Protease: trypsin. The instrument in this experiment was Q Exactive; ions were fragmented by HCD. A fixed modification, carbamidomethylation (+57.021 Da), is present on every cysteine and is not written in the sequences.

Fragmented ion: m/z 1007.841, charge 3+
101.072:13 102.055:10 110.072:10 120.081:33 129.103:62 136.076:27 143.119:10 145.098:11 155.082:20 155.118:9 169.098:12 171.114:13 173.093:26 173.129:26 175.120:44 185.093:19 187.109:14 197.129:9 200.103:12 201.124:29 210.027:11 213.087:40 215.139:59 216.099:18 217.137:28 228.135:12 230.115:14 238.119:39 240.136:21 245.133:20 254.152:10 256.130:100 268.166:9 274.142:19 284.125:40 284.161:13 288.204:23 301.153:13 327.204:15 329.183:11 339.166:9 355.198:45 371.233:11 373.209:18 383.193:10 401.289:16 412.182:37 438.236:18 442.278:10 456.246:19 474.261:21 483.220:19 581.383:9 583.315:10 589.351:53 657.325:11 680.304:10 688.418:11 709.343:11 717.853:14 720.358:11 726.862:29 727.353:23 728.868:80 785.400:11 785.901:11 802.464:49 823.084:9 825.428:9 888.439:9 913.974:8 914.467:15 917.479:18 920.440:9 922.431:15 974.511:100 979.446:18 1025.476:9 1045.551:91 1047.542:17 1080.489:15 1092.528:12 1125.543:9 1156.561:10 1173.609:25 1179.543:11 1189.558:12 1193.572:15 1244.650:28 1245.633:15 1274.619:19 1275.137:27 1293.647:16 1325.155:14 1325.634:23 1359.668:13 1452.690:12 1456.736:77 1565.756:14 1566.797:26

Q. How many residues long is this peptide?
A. Number of residues: 28.

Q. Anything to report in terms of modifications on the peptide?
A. Yes, modified as follows: oxidation on M9.

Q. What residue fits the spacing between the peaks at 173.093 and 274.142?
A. Here the gap is 101.049, a match for threonine (T) with its residue mass of 101.048.

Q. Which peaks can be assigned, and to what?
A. 101.072 is immonium Q; 102.055 is immonium E; 120.081 is immonium F; 143.119 is internal-GL-CO; 145.098 is a2; 155.082 is b2-H2O; 171.114 is internal-GL; 173.093 is b2; 173.129 is internal-TV-CO; 175.120 is y1; 185.093 is internal-PD-CO; 200.103 is internal-AQ; 201.124 is internal-TV; 213.087 is internal-PD; 217.137 is internal-ML-CO; 245.133 is internal-ML; 256.130 is b3-H2O; 274.142 is b3; 284.125 is internal-PDA; 288.204 is y2; 355.198 is b4-H2O; 371.233 is internal-KEL; 373.209 is b4; 401.289 is y3; 412.182 is internal-PDAQ; 456.246 is b5-H2O; 474.261 is b5; 483.220 is internal-PDAQA; 589.351 is y5; 688.418 is y6; 717.853 is b13-H2O++; 720.358 is y14-NH3++; 726.862 is b13++; 728.868 is y14++; 785.400 is y15++; 785.901 is y15++ isotope; 802.464 is y7; 913.974 is y17++; 917.479 is y8; 920.440 is b9; 974.511 is y9; 1045.551 is y10; 1173.609 is y11; 1244.650 is y12; 1274.619 is y23++; 1325.155 is y24++; 1359.668 is y13; 1452.690 is b13; 1456.736 is y14

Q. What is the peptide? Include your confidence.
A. ATTVTGLEM(ox)FQKELPDAQAGDNVGMLLR (confidence 0.99)

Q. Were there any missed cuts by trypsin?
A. 1 missed, following K12.

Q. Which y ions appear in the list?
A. y1, y2, y3, y5, y6, y7, y8, y9, y10, y11, y12, y13, y14, y15, y17, y23 and y24.